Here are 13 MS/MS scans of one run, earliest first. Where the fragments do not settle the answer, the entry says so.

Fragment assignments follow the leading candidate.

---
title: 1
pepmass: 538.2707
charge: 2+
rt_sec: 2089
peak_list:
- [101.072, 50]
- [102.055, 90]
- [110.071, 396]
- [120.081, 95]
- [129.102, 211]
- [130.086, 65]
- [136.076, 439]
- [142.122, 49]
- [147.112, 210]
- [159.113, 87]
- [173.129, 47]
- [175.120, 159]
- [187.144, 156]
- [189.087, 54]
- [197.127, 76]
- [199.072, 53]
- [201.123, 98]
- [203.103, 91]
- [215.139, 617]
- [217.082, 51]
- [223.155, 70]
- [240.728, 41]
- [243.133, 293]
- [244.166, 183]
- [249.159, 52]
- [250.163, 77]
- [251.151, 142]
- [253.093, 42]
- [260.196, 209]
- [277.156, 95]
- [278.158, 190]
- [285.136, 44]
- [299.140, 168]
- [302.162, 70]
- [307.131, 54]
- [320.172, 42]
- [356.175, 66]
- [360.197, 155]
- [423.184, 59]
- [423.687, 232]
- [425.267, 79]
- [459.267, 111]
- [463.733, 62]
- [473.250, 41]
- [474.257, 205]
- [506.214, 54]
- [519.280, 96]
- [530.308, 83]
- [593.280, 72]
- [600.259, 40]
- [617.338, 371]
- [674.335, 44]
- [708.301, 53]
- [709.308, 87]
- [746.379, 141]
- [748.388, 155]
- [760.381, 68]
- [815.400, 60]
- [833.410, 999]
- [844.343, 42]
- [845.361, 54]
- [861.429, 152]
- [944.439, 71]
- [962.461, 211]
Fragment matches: 102.06: immonium E; 175.12: y1; 215.14: a2; 243.13: b2; 360.20: y3; 459.27: y4; 530.31: y5; 617.34: y6; 746.38: y7; 815.40: y8-H2O; 833.41: y8; 944.44: y9-H2O; 962.46: y9
Best hit: LESESAVANR - 0.99

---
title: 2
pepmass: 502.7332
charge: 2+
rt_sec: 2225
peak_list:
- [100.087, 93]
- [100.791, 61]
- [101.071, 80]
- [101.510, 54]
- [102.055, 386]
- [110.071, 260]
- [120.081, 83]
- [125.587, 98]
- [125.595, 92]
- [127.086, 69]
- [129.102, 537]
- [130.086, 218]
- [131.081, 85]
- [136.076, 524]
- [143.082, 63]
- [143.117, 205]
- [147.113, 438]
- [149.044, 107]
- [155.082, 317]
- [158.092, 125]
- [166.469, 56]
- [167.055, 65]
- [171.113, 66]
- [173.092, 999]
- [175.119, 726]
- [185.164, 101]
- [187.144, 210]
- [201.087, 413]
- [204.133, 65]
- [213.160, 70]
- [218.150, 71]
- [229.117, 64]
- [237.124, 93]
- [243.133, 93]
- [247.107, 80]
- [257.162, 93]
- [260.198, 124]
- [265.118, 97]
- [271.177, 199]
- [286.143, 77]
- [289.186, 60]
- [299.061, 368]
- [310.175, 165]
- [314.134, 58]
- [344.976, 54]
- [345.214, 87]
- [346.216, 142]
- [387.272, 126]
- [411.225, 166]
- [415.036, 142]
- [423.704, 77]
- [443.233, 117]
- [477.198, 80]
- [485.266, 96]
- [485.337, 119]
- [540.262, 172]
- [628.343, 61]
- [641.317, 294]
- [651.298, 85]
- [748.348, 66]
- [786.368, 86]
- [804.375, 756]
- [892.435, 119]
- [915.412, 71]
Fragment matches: 102.06: immonium E; 129.10: y1-H2O; 130.09: y1-NH3; 136.08: immonium Y; 147.11: y1; 173.09: a2; 201.09: b2; 310.18: y2; 411.23: y3; 540.26: y4; 641.32: y5; 786.37: y6-H2O; 804.38: y6; 915.41: y7-H2O
Best hit: AEYTETYK - 0.99

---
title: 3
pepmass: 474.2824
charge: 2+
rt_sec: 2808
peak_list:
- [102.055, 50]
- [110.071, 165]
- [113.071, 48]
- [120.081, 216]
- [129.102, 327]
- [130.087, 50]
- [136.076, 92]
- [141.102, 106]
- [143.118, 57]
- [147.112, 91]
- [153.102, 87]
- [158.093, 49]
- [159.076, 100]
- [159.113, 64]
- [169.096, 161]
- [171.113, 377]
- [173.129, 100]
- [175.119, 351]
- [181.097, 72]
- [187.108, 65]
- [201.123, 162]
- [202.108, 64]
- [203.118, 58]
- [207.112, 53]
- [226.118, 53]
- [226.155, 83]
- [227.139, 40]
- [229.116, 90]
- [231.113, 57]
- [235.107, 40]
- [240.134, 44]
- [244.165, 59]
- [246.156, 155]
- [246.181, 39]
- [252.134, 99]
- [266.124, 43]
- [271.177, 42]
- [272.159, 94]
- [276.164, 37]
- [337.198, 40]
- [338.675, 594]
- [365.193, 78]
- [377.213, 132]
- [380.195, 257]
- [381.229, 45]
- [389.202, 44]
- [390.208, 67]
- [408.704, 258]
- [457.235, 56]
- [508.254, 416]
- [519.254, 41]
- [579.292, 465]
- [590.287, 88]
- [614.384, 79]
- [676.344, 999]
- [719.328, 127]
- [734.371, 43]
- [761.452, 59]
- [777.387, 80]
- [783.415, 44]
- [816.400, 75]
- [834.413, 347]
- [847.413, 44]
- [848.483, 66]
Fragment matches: 102.06: immonium E; 120.08: immonium F; 129.10: y1-H2O; 130.09: y1-NH3; 147.11: y1; 159.11: a2; 169.10: b2-H2O; 187.11: b2; 226.16: y2-H2O; 227.14: y2-NH3; 244.17: y2; 381.23: y6 2+; 614.38: y5; 761.45: y6; 848.48: y7
Best hit: VSFLEKPK - 0.90

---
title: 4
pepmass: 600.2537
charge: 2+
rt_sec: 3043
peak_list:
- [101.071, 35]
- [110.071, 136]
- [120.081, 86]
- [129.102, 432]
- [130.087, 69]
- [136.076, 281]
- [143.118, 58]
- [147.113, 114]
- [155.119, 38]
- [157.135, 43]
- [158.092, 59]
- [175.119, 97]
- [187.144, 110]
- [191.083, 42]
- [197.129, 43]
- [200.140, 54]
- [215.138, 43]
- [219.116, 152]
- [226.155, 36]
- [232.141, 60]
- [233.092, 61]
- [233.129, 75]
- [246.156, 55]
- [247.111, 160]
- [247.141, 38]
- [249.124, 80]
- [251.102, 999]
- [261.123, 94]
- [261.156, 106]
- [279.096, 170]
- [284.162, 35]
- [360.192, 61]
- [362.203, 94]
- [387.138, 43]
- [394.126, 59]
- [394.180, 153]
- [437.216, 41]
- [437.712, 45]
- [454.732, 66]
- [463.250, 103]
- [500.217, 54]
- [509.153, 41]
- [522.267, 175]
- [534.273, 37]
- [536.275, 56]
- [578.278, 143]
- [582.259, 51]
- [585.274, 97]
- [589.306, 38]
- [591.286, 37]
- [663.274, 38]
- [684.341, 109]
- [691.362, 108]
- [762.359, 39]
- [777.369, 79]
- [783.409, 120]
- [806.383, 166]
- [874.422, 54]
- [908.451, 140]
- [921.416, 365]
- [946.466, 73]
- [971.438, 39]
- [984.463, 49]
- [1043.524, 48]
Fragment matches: 129.10: y1-H2O; 130.09: y1-NH3; 136.08: immonium Y; 147.11: y1; 251.10: a2; 261.16: y2; 279.10: b2; 362.20: y3; 394.13: b3; 463.25: y4; 509.15: b4; 578.28: y5; 691.36: y6; 806.38: y7; 921.42: y8
Best hit: DYDDIDTTNK - 0.99

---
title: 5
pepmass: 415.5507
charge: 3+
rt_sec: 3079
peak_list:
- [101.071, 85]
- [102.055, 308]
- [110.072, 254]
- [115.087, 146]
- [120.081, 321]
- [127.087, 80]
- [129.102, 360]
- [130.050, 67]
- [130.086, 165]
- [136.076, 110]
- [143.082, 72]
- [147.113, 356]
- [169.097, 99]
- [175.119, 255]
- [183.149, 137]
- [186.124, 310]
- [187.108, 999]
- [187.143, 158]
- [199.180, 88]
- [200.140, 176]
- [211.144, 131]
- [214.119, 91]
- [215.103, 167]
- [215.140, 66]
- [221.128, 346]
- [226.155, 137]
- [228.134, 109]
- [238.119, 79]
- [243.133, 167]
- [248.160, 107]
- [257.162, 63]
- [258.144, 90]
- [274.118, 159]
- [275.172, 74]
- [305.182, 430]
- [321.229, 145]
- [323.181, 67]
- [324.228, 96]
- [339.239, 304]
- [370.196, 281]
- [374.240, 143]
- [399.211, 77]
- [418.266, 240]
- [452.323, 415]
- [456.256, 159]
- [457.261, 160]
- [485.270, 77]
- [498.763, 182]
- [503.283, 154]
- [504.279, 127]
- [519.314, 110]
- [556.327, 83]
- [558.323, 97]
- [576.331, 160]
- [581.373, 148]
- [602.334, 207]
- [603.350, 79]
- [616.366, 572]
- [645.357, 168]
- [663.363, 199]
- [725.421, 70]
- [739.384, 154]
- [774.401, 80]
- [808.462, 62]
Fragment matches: 110.07: immonium H; 120.08: immonium F; 175.12: y1; 221.13: a2; 257.16: y2-NH3; 370.20: y6 2+; 498.76: y9 2+; 739.38: y6
Best hit: TFSGIHNDVVR - 0.90

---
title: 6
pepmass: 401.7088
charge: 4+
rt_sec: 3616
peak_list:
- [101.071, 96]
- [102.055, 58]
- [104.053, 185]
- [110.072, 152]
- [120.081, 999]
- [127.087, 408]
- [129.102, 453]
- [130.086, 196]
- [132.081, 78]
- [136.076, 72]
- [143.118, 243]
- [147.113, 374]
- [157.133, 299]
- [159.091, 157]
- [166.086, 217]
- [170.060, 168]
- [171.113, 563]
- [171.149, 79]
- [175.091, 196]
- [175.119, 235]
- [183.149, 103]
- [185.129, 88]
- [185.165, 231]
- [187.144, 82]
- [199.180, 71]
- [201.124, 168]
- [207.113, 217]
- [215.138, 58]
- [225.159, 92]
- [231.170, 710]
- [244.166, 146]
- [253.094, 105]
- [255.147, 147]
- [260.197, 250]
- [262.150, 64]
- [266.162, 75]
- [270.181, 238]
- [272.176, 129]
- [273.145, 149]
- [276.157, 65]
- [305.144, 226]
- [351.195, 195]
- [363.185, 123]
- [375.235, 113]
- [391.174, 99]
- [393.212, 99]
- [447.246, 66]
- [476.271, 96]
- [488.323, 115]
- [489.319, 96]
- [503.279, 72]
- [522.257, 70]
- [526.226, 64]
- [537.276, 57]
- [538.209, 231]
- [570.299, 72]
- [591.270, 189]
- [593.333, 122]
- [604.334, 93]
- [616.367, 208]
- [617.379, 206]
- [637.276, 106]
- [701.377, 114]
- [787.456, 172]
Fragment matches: 102.06: immonium E; 104.05: immonium M; 110.07: immonium H; 120.08: immonium F; 129.10: y1-H2O; 130.09: y1-NH3; 147.11: y1; 175.09: a2; 276.16: y2; 363.19: y3; 476.27: y4; 701.38: y12 2+; 787.46: y7
Best hit: AMSFDHKPTLLSEK - 0.90

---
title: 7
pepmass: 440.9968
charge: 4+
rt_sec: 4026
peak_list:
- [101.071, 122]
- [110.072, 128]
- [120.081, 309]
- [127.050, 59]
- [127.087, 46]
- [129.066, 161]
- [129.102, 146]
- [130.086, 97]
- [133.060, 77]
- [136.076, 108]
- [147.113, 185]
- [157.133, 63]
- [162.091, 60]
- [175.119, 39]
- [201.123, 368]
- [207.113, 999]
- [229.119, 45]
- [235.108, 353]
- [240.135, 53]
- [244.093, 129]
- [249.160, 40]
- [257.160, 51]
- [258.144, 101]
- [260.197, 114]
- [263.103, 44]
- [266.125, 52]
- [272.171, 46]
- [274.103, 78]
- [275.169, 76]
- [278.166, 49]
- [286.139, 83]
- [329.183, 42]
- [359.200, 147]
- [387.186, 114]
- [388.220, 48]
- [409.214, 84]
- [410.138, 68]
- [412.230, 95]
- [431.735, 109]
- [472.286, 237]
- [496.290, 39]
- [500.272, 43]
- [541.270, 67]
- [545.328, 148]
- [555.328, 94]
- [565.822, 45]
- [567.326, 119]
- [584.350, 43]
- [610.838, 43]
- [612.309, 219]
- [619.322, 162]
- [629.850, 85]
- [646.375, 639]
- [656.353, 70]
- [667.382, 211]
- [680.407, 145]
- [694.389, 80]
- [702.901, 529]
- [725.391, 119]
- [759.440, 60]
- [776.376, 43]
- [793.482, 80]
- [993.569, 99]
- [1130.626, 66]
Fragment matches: 101.07: immonium Q; 120.08: immonium F; 129.10: y1-H2O; 130.09: y1-NH3; 147.11: y1; 257.16: y2-H2O; 258.14: y2-NH3; 275.17: y2; 694.39: y12 2+
Best hit: M(ox)LLSLQPFLQDAIQK - 0.60; anything else - 0.40

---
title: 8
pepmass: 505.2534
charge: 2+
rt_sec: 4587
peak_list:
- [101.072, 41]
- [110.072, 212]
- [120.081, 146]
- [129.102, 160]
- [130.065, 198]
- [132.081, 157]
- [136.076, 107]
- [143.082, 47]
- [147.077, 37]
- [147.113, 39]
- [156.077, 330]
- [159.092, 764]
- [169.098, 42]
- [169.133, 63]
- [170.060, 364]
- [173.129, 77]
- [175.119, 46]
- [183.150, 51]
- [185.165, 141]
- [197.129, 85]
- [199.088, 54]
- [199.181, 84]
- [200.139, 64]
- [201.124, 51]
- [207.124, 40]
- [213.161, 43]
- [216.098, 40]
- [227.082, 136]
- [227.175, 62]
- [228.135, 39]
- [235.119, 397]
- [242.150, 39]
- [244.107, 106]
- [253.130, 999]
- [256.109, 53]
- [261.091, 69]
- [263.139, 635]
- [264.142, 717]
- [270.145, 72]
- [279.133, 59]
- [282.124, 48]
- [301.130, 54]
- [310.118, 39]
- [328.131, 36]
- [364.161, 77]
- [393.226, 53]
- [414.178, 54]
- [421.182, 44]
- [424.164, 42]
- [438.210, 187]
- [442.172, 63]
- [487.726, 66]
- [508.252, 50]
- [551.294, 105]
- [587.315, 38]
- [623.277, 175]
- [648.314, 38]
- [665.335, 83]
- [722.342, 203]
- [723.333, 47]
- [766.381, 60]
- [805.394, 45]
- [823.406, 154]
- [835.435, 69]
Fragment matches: 120.08: immonium F; 147.08: a2; 175.12: y1; 270.15: b3-H2O; 393.23: y3; 508.25: y4; 623.28: y5; 722.34: y6; 835.44: y7
Best hit: SSLVDDFAR - 0.90

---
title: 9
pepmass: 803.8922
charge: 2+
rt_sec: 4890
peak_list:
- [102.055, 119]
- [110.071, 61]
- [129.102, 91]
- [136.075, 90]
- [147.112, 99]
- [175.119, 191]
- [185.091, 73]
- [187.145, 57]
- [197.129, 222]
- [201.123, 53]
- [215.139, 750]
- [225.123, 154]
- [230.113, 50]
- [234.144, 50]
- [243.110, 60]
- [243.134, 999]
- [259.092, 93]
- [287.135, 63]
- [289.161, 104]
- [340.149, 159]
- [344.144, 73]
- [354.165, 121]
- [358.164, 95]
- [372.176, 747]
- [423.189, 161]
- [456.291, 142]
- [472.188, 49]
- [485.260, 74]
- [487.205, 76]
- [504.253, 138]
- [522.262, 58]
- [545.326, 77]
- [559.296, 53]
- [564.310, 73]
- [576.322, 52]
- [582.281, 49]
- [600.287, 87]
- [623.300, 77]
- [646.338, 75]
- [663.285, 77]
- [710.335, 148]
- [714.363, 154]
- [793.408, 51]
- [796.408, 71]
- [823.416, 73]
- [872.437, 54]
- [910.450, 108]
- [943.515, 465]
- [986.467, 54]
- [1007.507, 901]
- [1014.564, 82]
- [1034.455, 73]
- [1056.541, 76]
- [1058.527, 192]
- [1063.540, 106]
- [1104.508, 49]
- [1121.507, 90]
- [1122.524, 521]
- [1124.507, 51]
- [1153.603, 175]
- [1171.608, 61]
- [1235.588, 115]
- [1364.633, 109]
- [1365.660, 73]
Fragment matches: 102.06: immonium E; 129.10: y1-H2O; 147.11: y1; 185.09: int(PS); 201.12: int(SL); 215.14: a2; 225.12: b2-H2O; 243.13: b2; 259.09: int(EE); 354.17: b3-H2O; 372.18: b3; 423.19: y3; 485.26: b4; 487.21: int(EEID); 504.25: y9 2+; 522.26: y4; 582.28: b5-H2O; 600.29: b5; 623.30: y5; 646.34: y6-CH4SO; 710.34: y6; 823.42: y7; 910.45: y8; 1007.51: y9; 1058.53: y10-CH4SO; 1104.51: y10-H2O; 1122.52: y10
Best hit: LEEIDPSLSTVM(ox)EK - 0.90

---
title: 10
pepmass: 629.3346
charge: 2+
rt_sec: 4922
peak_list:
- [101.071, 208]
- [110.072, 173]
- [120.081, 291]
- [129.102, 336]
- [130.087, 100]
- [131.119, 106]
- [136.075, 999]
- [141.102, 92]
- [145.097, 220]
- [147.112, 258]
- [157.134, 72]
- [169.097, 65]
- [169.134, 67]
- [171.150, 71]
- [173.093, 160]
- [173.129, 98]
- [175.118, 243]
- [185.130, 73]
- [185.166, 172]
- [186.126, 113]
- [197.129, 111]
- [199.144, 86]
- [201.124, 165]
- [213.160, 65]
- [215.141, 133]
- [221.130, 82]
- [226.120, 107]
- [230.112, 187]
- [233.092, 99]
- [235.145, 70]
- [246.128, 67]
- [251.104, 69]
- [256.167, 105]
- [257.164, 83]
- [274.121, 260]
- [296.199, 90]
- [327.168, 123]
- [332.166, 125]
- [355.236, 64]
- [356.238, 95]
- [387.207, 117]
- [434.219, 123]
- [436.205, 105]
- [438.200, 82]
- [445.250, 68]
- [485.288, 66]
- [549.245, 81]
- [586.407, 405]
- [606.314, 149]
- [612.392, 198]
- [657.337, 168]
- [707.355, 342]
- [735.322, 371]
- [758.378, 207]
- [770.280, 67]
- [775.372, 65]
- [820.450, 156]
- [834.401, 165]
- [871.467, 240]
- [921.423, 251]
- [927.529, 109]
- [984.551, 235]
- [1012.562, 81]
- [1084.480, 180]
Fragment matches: 175.12: y1; 246.13: a2; 274.12: b2; 387.21: b3; 445.25: y4; 657.34: y6; 758.38: y7; 871.47: y8; 984.55: y9
Best hit: IC(cam)LITPDVNGR - 0.99
Probable co-eluting peptide: TAYSVWDVC(cam)R, charge 2, m/z 628.79; its peaks: 173.09: b2; 434.22: y3; 549.25: y4; 735.32: y5; 921.42: y7

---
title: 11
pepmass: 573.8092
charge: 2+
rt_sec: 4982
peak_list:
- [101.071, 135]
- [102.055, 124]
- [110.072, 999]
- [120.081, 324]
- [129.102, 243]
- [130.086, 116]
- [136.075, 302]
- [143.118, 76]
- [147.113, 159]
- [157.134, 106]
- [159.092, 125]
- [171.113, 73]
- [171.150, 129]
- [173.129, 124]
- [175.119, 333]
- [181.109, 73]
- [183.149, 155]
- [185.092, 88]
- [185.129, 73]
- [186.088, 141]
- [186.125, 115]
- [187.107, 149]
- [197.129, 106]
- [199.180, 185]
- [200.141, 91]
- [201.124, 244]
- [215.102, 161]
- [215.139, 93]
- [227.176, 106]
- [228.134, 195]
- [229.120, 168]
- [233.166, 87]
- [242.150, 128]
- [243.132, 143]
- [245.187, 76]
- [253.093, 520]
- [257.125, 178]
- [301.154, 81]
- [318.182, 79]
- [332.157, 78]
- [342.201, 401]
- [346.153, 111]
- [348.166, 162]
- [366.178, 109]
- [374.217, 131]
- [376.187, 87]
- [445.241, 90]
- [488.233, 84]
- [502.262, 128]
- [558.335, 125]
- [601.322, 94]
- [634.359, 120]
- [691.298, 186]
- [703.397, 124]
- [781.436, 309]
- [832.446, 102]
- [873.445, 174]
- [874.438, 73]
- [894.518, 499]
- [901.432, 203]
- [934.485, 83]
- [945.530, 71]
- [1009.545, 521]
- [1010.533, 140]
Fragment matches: 101.07: immonium Q; 110.07: immonium H; 120.08: immonium F; 175.12: y1; 253.09: b2; 257.13: b4 2+; 348.17: b3-H2O; 366.18: b3; 376.19: int(DIF); 634.36: y5; 781.44: y6; 894.52: y7; 1009.55: y8
Best hit: HDIFLQFAR - 0.99

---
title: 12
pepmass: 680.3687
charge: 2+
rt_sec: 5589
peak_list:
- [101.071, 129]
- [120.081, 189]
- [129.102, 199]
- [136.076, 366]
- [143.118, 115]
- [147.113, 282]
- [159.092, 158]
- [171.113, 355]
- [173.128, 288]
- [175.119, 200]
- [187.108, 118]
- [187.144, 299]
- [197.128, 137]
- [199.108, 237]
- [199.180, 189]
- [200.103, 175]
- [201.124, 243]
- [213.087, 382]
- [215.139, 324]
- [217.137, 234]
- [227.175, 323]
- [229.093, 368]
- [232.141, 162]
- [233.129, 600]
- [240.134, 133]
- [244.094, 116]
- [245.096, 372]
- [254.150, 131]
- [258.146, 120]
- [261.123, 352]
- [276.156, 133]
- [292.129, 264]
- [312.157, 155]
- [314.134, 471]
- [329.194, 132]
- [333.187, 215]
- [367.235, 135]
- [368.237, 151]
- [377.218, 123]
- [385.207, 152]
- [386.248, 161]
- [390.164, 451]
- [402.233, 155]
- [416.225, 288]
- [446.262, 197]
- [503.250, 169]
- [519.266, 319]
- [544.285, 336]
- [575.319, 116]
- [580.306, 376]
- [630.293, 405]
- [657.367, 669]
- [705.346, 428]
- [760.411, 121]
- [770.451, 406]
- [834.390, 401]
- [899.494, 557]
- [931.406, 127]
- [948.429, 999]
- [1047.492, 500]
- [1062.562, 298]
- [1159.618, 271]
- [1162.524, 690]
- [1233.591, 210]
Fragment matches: 101.07: immonium Q; 136.08: immonium Y; 173.13: a2; 175.12: y1; 201.12: b2; 232.14: y2; 329.19: y3; 377.22: y7-NH3 2+; 390.16: int(PYE); 416.23: y4; 503.25: int(PYEI); 544.29: y5; 580.31: y10 2+; 657.37: y6; 770.45: y7; 899.49: y8; 1062.56: y9; 1159.62: y10
Best hit: LSPYEILQSPGR - 0.99
Probable co-eluting peptide: TPDVNEWWTGR, charge 2, m/z 680.82; its peaks: 199.11: b2; 314.13: b3; 333.19: y3; 519.27: y4; 705.35: y5; 834.39: y6; 948.43: y7; 1162.52: y9

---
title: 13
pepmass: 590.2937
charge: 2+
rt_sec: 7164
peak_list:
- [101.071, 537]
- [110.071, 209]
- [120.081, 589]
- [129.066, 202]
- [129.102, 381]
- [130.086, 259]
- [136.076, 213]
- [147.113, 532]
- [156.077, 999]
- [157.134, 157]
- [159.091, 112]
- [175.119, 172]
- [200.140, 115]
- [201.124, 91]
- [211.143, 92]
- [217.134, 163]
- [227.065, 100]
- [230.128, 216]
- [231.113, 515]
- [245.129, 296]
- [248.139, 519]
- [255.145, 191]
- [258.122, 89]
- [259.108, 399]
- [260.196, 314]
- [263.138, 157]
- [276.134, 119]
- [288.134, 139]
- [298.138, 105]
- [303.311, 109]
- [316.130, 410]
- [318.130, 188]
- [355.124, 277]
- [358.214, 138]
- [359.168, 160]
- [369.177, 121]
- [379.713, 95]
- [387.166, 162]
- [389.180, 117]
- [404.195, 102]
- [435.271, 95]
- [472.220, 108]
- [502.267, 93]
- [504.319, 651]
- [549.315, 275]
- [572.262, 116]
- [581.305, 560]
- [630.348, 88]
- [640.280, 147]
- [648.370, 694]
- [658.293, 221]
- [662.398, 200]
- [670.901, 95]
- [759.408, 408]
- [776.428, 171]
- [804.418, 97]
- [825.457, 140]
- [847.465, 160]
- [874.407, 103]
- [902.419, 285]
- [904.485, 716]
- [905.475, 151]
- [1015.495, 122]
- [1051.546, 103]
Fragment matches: 101.07: immonium Q; 120.08: immonium F; 136.08: immonium Y; 175.12: y1; 227.07: b2; 355.12: b3; 435.27: y3; 549.32: y4; 662.40: y5; 825.46: y6
Best hit: (pyro)-QDQYLNFIR - 0.90

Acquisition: Digestion of the proteins employed trypsin. Fragmentation was done with HCD.